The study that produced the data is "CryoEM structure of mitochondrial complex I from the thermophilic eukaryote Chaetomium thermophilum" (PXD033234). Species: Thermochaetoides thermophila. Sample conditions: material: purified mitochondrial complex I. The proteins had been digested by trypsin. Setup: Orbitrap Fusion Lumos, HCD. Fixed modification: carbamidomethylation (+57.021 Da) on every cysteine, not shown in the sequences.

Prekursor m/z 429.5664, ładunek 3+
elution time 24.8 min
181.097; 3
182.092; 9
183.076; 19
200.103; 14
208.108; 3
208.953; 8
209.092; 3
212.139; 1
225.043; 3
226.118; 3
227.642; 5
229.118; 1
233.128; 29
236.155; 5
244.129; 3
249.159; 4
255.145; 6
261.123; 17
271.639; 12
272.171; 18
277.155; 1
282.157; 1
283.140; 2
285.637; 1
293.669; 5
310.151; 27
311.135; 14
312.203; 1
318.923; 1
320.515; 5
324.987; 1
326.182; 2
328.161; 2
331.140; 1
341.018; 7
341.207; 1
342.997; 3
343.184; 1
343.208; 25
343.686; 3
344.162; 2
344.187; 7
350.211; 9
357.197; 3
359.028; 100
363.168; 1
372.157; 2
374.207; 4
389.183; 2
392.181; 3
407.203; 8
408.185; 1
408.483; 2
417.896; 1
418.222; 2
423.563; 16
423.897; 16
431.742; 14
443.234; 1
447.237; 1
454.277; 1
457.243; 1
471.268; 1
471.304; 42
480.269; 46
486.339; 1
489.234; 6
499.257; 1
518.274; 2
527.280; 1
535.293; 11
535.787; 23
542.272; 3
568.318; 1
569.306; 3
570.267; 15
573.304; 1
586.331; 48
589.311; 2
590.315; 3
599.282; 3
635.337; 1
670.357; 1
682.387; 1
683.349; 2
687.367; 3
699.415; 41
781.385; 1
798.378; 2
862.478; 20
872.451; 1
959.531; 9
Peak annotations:
ion	m/z
b2-H2O+	182.092
b2-NH3+	183.076
b2+	200.103
int(QP)	226.118
y4-NH3++	227.642
int(LD)	229.118
int(PY-CO)	233.128
y4++	236.155
int(DK)	244.129
int(YL-CO)	249.159
y2-NH3+	255.145
int(PY)	261.123
y2+	272.171
int(YL)	277.155
y5++	293.669
b3-H2O+	310.151
b3-NH3+	311.135
y8+++	320.515
y3-NH3+	326.182
b3+	328.161
y6-H2O++	341.207
y3+	343.208
y6++	350.211
int(PYL)	374.207
int(QPY)	389.183
int(YLD)	392.181
b4-H2O+	407.203
b4-NH3+	408.185
parent-H2O+++	423.563
parent-H2O+++ 13C	423.897
y7++	431.742
y4-NH3+	454.277
y8-H2O++	471.268
y4+	471.304
y8++	480.269
int(PYLD)	489.234
b9-H2O++	499.257
y9-H2O++	535.293
y9-NH3++	535.787
y5-H2O+	568.318
y5-NH3+	569.306
b5-H2O+	570.267
y5+	586.331
y6-NH3+	682.387
b6-H2O+	683.349
y6+	699.415
b7-H2O+	798.378
y7+	862.478
y8+	959.531
Match: QAQPYLDKAPR
Match confidence: very high
PTMs: none
Molecular formula: C57H91N17O17
Calculated monoisotopic mass: 1285.6779 Da
Precursor mass error: -0.4 ppm
Source protein: Uncharacterized protein (CTHT_0040010, G0S8Q9)
Residues: 268-278
Precursor neutral mass: 1285.677 Da